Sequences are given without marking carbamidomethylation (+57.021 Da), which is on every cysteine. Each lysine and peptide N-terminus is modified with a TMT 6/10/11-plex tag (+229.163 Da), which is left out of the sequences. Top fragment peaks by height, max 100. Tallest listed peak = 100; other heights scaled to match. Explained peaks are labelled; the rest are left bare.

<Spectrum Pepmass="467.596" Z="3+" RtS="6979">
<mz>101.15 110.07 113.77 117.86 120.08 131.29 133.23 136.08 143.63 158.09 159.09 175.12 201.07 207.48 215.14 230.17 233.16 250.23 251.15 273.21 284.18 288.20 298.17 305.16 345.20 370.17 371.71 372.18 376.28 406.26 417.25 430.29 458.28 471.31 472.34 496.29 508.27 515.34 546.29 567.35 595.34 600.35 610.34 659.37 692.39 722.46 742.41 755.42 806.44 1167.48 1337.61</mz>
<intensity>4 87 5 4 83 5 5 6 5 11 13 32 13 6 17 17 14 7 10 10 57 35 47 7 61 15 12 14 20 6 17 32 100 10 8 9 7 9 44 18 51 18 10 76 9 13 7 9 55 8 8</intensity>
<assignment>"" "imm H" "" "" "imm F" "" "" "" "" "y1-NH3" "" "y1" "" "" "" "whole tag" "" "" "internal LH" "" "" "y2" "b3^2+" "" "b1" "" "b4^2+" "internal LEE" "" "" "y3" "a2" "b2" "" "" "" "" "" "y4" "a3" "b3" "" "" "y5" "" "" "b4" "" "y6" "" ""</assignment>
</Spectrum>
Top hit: DLHFLEELR
Reliability: 0.99
Chemical formula: C61[13C]4H102N15[15N]O18 | Explained intensity: 71% | Bonds covered: 8 of 8 | Protein match: Insulin like growth factor binding protein acid labile subunit (IGFALS, A0ABI7WBJ0) | Protein's organism: Felis catus | Stretches of unproven order: none

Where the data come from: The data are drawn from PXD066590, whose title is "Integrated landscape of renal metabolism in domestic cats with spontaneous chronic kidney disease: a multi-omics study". The sample was obtained from Felis catus. Sample conditions: material: kidney medulla. Proteins were proteolysed with trypsin. The mass spectrometer was Orbitrap Fusion Lumos.